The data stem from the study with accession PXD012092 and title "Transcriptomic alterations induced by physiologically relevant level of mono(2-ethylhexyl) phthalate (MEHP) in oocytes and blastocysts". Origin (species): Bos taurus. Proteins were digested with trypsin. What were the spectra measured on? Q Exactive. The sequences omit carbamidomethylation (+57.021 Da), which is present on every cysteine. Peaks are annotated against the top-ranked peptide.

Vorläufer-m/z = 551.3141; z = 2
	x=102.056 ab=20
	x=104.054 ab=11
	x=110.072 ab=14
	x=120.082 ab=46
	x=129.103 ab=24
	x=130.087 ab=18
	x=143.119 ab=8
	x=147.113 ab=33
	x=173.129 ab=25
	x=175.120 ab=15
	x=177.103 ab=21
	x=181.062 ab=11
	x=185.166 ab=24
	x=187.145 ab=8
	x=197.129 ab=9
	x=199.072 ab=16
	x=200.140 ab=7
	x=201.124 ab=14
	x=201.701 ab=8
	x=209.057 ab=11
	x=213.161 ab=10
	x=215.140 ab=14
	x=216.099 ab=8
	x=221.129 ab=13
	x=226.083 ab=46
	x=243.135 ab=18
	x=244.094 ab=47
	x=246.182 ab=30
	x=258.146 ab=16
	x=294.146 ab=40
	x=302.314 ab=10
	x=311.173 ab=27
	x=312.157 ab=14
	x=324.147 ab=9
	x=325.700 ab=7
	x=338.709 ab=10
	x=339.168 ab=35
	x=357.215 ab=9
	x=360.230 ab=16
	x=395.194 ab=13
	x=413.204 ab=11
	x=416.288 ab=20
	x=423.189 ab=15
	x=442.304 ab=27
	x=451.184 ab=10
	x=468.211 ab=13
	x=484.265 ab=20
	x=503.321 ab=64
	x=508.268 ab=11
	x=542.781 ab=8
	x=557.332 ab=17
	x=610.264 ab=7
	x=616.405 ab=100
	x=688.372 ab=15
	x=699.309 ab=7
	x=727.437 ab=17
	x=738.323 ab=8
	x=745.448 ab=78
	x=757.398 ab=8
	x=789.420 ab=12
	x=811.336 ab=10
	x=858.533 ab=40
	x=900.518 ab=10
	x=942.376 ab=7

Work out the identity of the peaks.
m/z 147.113: y1
m/z 616.405: y5
m/z 745.448: y6
m/z 858.533: y7
m/z 244.094: b2
m/z 129.103: y1-H2O
m/z 130.087: y1-NH3
m/z 727.437: y6-H2O
m/z 226.083: b2-H2O
m/z 339.168: b3-H2O
m/z 468.211: b4-H2O
m/z 413.204: b7-NH3++
m/z 102.056: a1
m/z 216.099: a2
m/z 357.215: internal-KDL

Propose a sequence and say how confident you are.
ENLEKDLLK [0.99]